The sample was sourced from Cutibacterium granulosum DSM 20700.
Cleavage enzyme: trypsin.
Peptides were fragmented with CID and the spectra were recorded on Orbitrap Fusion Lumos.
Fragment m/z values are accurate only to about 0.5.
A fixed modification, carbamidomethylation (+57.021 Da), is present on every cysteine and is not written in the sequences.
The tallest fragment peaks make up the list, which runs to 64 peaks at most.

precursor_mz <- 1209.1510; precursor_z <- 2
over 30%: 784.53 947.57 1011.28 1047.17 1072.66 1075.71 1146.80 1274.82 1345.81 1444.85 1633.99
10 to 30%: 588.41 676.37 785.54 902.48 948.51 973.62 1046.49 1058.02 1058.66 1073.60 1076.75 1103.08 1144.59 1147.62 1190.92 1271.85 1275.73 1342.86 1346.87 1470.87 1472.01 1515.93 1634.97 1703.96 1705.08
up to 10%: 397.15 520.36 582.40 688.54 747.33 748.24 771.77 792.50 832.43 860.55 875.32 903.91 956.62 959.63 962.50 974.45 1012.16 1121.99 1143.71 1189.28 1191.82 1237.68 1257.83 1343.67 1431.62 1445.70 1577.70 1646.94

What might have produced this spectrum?
VIIAPGYGMAVAQAQYPVADLAAK [very high, 99%]

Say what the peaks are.
588.41: y6, 784.53: y8, 785.54: y8 M+1, 902.48: b9, 947.57: y9, 948.51: y9 M+1, 956.62: b10-NH3, 962.50: y19^2, 973.62: b10, 974.45: b10 M+1, 1011.28: y20^2, 1046.49: y21^2, 1058.66: y10-NH3, 1072.66: b11, 1073.60: b11 M+1, 1075.71: y10, 1076.75: y10 M+1, 1103.08: y22^2, 1143.71: b12, 1146.80: y11, 1147.62: y11 M+1, 1257.83: y12-NH3, 1271.85: b13, 1274.82: y12, 1275.73: y12 M+1, 1342.86: b14, 1343.67: b14 M+1, 1345.81: y13, 1346.87: y13 M+1, 1444.85: y14, 1445.70: y14 M+1, 1470.87: b15, 1472.01: b15 M+1, 1515.93: y15, 1633.99: b16, 1634.97: b16 M+1, 1646.94: y16, 1703.96: y17, 1705.08: y17 M+1

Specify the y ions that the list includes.
y6, y8, y9, y10, y11, y12, y13, y14, y15, y16, y17, y19, y20, y21 and y22.

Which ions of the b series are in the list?
b9, b10, b11, b12, b13, b14, b15 and b16.